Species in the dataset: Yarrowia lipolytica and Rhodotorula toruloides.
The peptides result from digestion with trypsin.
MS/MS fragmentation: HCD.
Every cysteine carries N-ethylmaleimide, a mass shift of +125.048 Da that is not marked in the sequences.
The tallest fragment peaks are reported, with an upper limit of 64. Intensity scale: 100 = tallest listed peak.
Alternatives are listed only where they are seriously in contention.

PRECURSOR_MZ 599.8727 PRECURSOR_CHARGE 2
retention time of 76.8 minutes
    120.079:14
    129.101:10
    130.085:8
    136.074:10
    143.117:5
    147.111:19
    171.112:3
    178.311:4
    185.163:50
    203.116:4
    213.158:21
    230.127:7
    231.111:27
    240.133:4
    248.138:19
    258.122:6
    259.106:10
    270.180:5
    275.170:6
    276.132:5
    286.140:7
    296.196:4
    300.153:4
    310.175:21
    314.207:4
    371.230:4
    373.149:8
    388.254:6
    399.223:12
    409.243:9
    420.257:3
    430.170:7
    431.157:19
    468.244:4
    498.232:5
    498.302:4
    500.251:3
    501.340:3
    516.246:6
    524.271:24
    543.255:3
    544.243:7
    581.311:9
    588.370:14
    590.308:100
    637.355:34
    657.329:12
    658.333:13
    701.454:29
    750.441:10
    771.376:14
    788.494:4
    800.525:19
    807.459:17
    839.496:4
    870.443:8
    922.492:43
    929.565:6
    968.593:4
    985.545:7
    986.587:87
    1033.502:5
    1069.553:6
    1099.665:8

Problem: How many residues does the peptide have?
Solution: A total of 11 residues.

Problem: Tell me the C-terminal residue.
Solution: Lysine, written K.

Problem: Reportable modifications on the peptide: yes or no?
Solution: Negative.

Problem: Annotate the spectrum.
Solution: 986.587: y9 | 185.163: a2 | 701.454: y6 | 213.158: b2 | 147.111: y1 | 800.525: y7 | 588.370: y5 | 399.223: b4 | 129.101: y1-H2O | 130.085: y1-NH3 | 1099.665: y10 | 286.140: internal GEV | 275.170: y2 | 929.565: y8 | 388.254: y3 | 270.180: b3 | 296.196: internal ISI-H2O | 314.207: internal ISI | 371.230: y3-NH3 | 300.153: internal LGE | 501.340: y4

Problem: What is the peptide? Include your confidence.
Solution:
1. VLGEVISILQK (confident)

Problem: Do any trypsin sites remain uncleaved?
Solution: No missed sites.

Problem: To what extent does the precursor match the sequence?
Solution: The expected m/z is 599.8739, making the error -2.0 ppm.

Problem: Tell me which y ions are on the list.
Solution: y1, y2, y3, y4, y5, y6, y7, y8, y9 and y10.

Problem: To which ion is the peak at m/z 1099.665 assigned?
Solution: At m/z 1099.665: y10, corresponding to the last 10 residues (LGEVISILQK), charge 1+.